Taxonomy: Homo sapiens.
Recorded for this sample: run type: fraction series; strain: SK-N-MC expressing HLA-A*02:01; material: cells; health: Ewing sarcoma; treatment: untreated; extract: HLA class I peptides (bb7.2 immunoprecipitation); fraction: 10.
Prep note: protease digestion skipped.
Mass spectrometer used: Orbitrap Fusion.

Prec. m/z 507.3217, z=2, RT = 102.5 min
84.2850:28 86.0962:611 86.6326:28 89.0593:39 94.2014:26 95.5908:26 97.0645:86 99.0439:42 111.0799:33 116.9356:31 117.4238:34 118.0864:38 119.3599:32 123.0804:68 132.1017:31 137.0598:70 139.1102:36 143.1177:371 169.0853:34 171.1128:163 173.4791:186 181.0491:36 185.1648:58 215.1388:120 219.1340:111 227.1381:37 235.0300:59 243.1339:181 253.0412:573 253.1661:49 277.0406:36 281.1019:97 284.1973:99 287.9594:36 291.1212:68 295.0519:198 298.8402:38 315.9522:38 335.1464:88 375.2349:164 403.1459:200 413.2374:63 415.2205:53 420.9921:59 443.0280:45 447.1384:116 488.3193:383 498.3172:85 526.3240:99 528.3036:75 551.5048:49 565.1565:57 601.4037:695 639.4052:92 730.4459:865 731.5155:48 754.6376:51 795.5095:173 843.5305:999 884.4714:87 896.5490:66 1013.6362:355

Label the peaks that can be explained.
118.09 y1 | 219.13 y2 | 375.23 y3 | 488.32 y4 | 601.40 y5 | 730.45 y6 | 843.53 y7 | 171.11 b2 | 284.20 b3 | 413.24 b4 | 526.32 b5 | 639.41 b6 | 795.51 b7 | 896.55 b8 | 143.12 a2 | 498.32 parent-H2O²⁺ | 1013.64 parent | 215.14 int. LE-CO | 243.13 int. LE | 86.10 immonium L/I

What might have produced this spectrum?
{"GILELLRTV": 0.99}

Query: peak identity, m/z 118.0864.
m/z 118.0864 = y1; the last residue (V), charge 1+.